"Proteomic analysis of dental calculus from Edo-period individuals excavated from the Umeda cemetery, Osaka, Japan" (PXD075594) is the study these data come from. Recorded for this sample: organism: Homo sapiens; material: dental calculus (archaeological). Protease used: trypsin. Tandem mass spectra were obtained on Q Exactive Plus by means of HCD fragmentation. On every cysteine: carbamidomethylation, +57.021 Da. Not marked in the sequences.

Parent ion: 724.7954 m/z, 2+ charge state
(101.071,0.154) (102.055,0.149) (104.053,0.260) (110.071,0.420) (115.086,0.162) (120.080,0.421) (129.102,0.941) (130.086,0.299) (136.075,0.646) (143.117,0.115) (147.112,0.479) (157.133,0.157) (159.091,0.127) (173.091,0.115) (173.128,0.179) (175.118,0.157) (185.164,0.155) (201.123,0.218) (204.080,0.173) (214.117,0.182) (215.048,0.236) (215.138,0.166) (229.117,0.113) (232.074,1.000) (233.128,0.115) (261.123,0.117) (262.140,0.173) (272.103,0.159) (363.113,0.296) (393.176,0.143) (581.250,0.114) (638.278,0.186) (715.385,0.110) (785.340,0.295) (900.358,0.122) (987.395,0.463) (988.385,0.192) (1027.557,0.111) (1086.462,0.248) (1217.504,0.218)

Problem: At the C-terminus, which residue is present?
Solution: Residue: lysine (K).

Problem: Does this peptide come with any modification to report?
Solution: The answer is no.

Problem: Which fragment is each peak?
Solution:
| m/z | ion |
|---|---|
| 104.05 | imm. M |
| 120.08 | imm. F |
| 129.10 | y1-H2O |
| 130.09 | y1-NH3 |
| 147.11 | y1 |
| 204.08 | a2 |
| 232.07 | b2 |
| 262.14 | y2 |
| 363.11 | b3 |
| 393.18 | y7^2+ |
| 581.25 | y5 |
| 638.28 | y6 |
| 785.34 | y7 |
| 900.36 | y8 |
| 987.40 | y9 |
| 1086.46 | y10 |
| 1217.50 | y11 |

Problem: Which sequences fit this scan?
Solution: ACMVSDFGGFDDK
Confidence in the match: 0.99
Lower-ranked matches: none found

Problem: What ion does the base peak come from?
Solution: m/z 232.074 is b2: the first 2 residues (AC), charge 1+.

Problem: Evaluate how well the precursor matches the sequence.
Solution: m/z (calc) = 724.7947; error = +1.0 ppm.

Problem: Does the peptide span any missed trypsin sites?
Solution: None were missed.

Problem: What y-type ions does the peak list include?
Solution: y1, y2, y5, y6, y7, y8, y9, y10 and y11.